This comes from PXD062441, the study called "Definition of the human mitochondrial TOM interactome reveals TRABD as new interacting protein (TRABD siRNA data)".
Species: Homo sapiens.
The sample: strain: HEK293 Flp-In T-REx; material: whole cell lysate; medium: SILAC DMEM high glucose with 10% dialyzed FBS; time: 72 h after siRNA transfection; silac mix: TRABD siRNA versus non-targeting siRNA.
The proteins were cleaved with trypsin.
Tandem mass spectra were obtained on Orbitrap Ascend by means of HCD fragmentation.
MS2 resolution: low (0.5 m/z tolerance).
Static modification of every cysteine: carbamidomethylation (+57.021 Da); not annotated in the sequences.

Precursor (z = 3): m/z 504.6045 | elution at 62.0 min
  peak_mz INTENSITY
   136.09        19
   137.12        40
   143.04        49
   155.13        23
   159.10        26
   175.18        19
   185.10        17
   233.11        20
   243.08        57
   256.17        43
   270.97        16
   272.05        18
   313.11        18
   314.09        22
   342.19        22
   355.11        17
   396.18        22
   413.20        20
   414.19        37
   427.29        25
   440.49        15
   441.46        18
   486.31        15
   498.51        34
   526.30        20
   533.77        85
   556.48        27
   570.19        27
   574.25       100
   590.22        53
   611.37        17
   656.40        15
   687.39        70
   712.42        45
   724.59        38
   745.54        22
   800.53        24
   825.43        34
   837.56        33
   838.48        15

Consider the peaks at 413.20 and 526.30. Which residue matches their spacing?
The residue mass of leucine or isoleucine (L/I) is 113.08, which matches the gap of 113.10.

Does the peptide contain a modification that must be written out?
Yes, as follows: a heavy SILAC label on R13.

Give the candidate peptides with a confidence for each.
VNQAIWLLCTGAR(+10), probability 0.99

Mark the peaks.
185.10 (y1+), 256.17 (y2+), 313.11 (y3+), 414.19 (y4+), 574.25 (y5+), 687.39 (y6+), 800.53 (y7+), 342.19 (b3+), 413.20 (b4+), 526.30 (b5+), 712.42 (b6+), 825.43 (b7+), 396.18 (b4-NH3+ or y4-H2O+), 498.51 (p-H2O+++), 159.10 (imm W)

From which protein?
Small ribosomal subunit protein uS7 (RPS5, P46782), residues 147 to 159.

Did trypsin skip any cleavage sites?
None present.